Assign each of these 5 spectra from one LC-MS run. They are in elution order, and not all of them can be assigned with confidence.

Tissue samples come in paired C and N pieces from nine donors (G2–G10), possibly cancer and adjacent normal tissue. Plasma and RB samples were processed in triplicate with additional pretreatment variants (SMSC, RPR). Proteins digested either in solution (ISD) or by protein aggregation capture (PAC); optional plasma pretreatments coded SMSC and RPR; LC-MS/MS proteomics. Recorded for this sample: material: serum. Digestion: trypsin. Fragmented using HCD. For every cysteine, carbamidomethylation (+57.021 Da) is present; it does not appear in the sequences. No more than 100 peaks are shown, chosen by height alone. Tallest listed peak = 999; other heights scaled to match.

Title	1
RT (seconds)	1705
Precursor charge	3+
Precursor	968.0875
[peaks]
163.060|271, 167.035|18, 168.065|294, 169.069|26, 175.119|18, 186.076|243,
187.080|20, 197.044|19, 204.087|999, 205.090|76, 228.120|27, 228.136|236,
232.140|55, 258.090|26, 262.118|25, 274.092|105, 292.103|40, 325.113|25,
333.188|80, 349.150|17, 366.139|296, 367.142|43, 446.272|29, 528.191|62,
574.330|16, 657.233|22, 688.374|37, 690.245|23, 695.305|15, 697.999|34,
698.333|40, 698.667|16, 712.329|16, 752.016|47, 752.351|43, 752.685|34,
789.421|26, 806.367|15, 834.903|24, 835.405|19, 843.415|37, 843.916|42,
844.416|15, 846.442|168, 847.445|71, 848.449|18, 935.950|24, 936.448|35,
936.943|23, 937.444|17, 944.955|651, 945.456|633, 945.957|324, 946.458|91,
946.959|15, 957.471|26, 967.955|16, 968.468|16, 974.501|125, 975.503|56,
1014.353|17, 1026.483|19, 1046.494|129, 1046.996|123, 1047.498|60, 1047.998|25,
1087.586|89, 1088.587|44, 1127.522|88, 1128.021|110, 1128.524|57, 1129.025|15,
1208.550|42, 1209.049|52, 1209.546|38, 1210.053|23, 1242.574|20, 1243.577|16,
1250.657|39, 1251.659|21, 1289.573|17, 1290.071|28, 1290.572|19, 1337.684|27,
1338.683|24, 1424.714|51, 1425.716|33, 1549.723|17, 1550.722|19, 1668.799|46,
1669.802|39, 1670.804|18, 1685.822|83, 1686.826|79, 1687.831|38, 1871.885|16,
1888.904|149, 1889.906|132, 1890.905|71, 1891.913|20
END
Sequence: FNSSYLQGTNQITGR with an N-glycan of about 1216 Da, composition not settled
Chance of being right: 90%
Fragment ions: {"168.065": "HexNAc-2H2O oxonium", "169.069": "HexNAc-2H2O oxonium isotope", "175.119": "y(1)", "186.076": "HexNAc-H2O oxonium", "187.080": "HexNAc-H2O oxonium isotope", "204.087": "HexNAc oxonium", "205.090": "HexNAc oxonium isotope", "232.140": "y(2)", "262.118": "b(2)", "333.188": "y(3)", "349.150": "b(3)", "366.139": "HexHexNAc oxonium", "367.142": "HexHexNAc oxonium isotope", "446.272": "y(4)", "528.191": "Hex2HexNAc oxonium", "574.330": "y(5)", "688.374": "y(6)", "695.305": "b(6)-NH3", "697.999": "Y2³⁺", "698.333": "Y2³⁺ isotope", "698.667": "Y2³⁺ 2nd isotope", "712.329": "b(6)", "752.016": "Y3³⁺", "752.351": "Y3³⁺ isotope", "752.685": "Y3³⁺ 2nd isotope", "789.421": "y(7)", "843.415": "Y0²⁺", "843.916": "Y0²⁺ isotope", "844.416": "Y0²⁺ 2nd isotope", "846.442": "y(8)", "847.445": "y(8) isotope", "848.449": "y(8) 2nd isotope", "944.955": "Y1²⁺", "945.456": "Y1²⁺ isotope", "945.957": "Y1²⁺ 2nd isotope", "946.458": "Y1²⁺ 3rd isotope", "957.471": "y(9)-NH3", "974.501": "y(9)", "975.503": "y(9) isotope", "1046.494": "Y2²⁺", "1046.996": "Y2²⁺ isotope", "1047.498": "Y2²⁺ 2nd isotope", "1047.998": "Y2²⁺ 3rd isotope", "1087.586": "y(10)", "1088.587": "y(10) isotope", "1127.522": "Y3²⁺", "1128.021": "Y3²⁺ isotope", "1128.524": "Y3²⁺ 2nd isotope", "1129.025": "Y3²⁺ 3rd isotope", "1208.550": "Y4²⁺", "1209.049": "Y4²⁺ isotope", "1209.546": "Y4²⁺ 2nd isotope", "1210.053": "Y4²⁺ 3rd isotope", "1250.657": "y(11)", "1251.659": "y(11) isotope", "1289.573": "Y5²⁺", "1290.071": "Y5²⁺ isotope", "1290.572": "Y5²⁺ 2nd isotope", "1337.684": "y(12)", "1338.683": "y(12) isotope", "1424.714": "y(13)", "1425.716": "y(13) isotope", "1685.822": "Y0", "1686.826": "Y0 isotope", "1687.831": "Y0 2nd isotope", "1888.904": "Y1", "1889.906": "Y1 isotope", "1890.905": "Y1 2nd isotope", "1891.913": "Y1 3rd isotope"}

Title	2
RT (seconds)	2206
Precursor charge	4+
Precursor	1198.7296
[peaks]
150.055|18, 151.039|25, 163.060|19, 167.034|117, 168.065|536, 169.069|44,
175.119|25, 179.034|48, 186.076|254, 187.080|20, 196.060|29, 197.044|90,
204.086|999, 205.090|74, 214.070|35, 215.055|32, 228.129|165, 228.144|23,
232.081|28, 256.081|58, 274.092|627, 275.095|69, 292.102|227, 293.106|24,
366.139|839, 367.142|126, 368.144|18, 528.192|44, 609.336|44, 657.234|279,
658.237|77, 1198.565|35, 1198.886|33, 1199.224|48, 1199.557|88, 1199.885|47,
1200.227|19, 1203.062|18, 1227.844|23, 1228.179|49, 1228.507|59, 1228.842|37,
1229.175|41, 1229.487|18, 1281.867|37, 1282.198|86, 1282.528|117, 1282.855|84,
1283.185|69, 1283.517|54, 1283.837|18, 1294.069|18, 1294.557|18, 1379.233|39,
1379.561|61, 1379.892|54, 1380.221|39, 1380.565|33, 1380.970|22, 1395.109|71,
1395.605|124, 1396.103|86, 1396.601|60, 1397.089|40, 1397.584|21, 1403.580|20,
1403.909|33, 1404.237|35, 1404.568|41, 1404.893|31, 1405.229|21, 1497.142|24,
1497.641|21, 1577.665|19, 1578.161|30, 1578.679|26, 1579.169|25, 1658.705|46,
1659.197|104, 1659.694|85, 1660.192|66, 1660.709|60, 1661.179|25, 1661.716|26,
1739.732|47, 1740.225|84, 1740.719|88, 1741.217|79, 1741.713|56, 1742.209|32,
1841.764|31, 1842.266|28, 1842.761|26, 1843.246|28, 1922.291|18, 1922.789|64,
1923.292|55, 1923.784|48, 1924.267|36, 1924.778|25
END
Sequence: SPYYN[+2204.7724]VSDEISFHCYDGYTLR isolated at M+1
Chance of being right: 90%
Calculated mass: 4789.8894 Da | Bonds covered: 2 of 20
Fragment ions: {"168.065": "HexNAc-2H2O oxonium", "169.069": "HexNAc-2H2O oxonium isotope", "175.119": "y(1)", "186.076": "HexNAc-H2O oxonium", "187.080": "HexNAc-H2O oxonium isotope", "204.086": "HexNAc oxonium", "205.090": "HexNAc oxonium isotope", "274.092": "NeuAc-H2O oxonium", "275.095": "NeuAc-H2O oxonium isotope", "292.102": "NeuAc oxonium", "293.106": "NeuAc oxonium isotope", "366.139": "HexHexNAc oxonium", "367.142": "HexHexNAc oxonium isotope", "368.144": "HexHexNAc oxonium 2nd isotope", "528.192": "Hex2HexNAc oxonium", "609.336": "y(5)", "657.234": "HexHexNAcNeuAc oxonium", "658.237": "HexHexNAcNeuAc oxonium isotope", "1395.109": "Y1²⁺", "1395.605": "Y1²⁺ isotope", "1396.103": "Y1²⁺ 2nd isotope", "1396.601": "Y1²⁺ 3rd isotope", "1577.665": "Y3²⁺", "1578.161": "Y3²⁺ isotope", "1658.705": "Y4²⁺", "1659.197": "Y4²⁺ isotope", "1659.694": "Y4²⁺ 2nd isotope", "1660.192": "Y4²⁺ 3rd isotope", "1739.732": "Y5²⁺", "1740.225": "Y5²⁺ isotope", "1740.719": "Y5²⁺ 2nd isotope", "1741.217": "Y5²⁺ 3rd isotope"}

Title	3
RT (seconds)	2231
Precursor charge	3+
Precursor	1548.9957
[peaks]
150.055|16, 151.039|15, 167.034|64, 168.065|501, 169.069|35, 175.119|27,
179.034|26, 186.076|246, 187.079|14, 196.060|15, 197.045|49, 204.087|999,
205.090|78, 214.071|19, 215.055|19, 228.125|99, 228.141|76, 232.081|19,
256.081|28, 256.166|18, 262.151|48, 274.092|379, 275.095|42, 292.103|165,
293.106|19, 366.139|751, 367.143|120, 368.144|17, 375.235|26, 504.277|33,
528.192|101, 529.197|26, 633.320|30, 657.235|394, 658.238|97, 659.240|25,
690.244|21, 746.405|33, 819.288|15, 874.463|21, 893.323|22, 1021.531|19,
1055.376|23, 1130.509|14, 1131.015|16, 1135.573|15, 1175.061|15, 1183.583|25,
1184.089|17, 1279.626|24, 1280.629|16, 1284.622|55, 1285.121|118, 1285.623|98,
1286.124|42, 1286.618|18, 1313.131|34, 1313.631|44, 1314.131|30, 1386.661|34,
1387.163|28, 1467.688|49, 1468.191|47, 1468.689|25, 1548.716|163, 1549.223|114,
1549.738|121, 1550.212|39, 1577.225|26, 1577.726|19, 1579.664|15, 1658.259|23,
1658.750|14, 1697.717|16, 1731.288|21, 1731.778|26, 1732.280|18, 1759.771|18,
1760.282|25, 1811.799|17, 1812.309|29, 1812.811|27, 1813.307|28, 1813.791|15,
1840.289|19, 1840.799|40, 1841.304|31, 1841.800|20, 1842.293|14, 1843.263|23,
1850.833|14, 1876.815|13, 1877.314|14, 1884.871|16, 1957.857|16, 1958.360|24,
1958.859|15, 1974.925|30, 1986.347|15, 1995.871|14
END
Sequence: AALAAFNAQNN[+2278.8092]GSNFQLEEISR isolated at M+1
Chance of being right: 90%
Calculated mass: 4642.9551 Da | Bonds covered: 11 of 21
Fragment ions: {"168.065": "HexNAc-2H2O oxonium", "169.069": "HexNAc-2H2O oxonium isotope", "175.119": "y(1)", "186.076": "HexNAc-H2O oxonium", "187.079": "HexNAc-H2O oxonium isotope", "204.087": "HexNAc oxonium", "205.090": "HexNAc oxonium isotope", "256.166": "b(3)", "262.151": "y(2)", "274.092": "NeuAc-H2O oxonium", "275.095": "NeuAc-H2O oxonium isotope", "292.103": "NeuAc oxonium", "293.106": "NeuAc oxonium isotope", "366.139": "HexHexNAc oxonium", "367.143": "HexHexNAc oxonium isotope", "368.144": "HexHexNAc oxonium 2nd isotope", "375.235": "y(3)", "504.277": "y(4)", "528.192": "Hex2HexNAc oxonium", "529.197": "Hex2HexNAc oxonium isotope", "633.320": "y(5)", "657.235": "HexHexNAcNeuAc oxonium", "658.238": "HexHexNAcNeuAc oxonium isotope", "659.240": "HexHexNAcNeuAc oxonium 2nd isotope", "746.405": "y(6)", "874.463": "y(7)", "1021.531": "y(8)", "1135.573": "y(9)", "1279.626": "y(11)", "1280.629": "y(11) isotope", "1284.622": "Y1²⁺", "1285.121": "Y1²⁺ isotope", "1285.623": "Y1²⁺ 2nd isotope", "1286.124": "Y1²⁺ 3rd isotope"}

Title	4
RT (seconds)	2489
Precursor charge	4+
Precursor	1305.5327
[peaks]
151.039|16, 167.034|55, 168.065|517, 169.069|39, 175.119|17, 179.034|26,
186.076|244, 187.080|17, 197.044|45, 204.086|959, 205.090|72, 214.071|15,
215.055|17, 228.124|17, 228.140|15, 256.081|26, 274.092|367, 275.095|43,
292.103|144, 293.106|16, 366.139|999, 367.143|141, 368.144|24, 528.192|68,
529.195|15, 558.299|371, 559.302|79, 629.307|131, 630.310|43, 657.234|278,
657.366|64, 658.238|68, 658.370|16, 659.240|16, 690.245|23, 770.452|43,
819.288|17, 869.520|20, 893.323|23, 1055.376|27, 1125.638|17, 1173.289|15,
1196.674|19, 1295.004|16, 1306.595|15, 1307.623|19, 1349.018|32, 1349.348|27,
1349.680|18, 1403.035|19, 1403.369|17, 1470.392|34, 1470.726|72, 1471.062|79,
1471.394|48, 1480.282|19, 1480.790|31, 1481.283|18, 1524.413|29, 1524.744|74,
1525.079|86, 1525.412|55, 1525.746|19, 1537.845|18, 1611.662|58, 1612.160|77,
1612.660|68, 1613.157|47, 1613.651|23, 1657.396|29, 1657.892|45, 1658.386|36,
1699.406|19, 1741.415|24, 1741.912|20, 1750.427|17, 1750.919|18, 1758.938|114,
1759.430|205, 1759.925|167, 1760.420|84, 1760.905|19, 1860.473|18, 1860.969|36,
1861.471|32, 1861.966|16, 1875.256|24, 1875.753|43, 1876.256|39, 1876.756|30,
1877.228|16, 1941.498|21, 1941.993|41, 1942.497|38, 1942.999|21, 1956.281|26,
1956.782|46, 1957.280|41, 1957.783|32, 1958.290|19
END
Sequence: not identified

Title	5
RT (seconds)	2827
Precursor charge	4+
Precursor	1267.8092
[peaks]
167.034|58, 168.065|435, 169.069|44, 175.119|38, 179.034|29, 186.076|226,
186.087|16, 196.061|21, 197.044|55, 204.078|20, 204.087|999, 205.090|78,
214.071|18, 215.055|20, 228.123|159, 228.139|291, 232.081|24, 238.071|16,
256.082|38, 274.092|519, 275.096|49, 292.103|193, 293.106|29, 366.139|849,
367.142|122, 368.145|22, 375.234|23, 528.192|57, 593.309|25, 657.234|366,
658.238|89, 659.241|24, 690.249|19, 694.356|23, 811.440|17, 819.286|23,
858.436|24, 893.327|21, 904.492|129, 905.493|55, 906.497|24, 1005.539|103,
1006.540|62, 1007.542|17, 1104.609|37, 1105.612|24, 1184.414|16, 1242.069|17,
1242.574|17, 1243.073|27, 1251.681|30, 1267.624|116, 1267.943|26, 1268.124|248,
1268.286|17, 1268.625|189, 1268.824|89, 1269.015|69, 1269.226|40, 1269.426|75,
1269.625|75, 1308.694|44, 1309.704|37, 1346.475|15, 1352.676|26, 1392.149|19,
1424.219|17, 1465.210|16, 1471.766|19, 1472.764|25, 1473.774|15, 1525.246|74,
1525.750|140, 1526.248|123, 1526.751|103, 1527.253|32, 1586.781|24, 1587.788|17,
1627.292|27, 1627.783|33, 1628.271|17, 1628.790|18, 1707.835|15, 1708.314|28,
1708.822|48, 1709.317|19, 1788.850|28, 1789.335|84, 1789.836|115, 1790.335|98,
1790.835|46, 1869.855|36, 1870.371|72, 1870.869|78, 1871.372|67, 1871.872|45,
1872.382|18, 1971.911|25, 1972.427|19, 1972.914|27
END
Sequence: ANLSSQALQM[+15.9949]SLDYGFVTPLTSMSIR, glycosylated (about 2222 Da of glycan, composition uncertain)
Chance of being right: 90%
Fragment ions: {"168.065": "HexNAc-2H2O oxonium", "169.069": "HexNAc-2H2O oxonium isotope", "175.119": "y(1)", "186.076": "HexNAc-H2O oxonium", "186.087": "b(2)", "204.087": "HexNAc oxonium", "205.090": "HexNAc oxonium isotope", "274.092": "NeuAc-H2O oxonium", "275.096": "NeuAc-H2O oxonium isotope", "292.103": "NeuAc oxonium", "293.106": "NeuAc oxonium isotope", "366.139": "HexHexNAc oxonium", "367.142": "HexHexNAc oxonium isotope", "368.145": "HexHexNAc oxonium 2nd isotope", "375.234": "y(3)", "528.192": "Hex2HexNAc oxonium", "593.309": "y(5)", "657.234": "HexHexNAcNeuAc oxonium", "658.238": "HexHexNAcNeuAc oxonium isotope", "659.241": "HexHexNAcNeuAc oxonium 2nd isotope", "694.356": "y(6)", "904.492": "y(8)", "905.493": "y(8) isotope", "906.497": "y(8) 2nd isotope", "1005.539": "y(9)", "1006.540": "y(9) isotope", "1007.542": "y(9) 2nd isotope", "1104.609": "y(10)", "1105.612": "y(10) isotope", "1251.681": "y(11)", "1308.694": "y(12)", "1309.704": "y(12) isotope", "1471.766": "y(13)", "1472.764": "y(13) isotope", "1473.774": "y(13) 2nd isotope", "1525.246": "Y1²⁺", "1525.750": "Y1²⁺ isotope", "1526.248": "Y1²⁺ 2nd isotope", "1526.751": "Y1²⁺ 3rd isotope", "1586.781": "y(14)", "1587.788": "y(14) isotope", "1707.835": "Y3²⁺", "1788.850": "Y4²⁺", "1869.855": "Y5²⁺", "1870.371": "Y5²⁺ isotope", "1870.869": "Y5²⁺ 2nd isotope", "1871.372": "Y5²⁺ 3rd isotope"}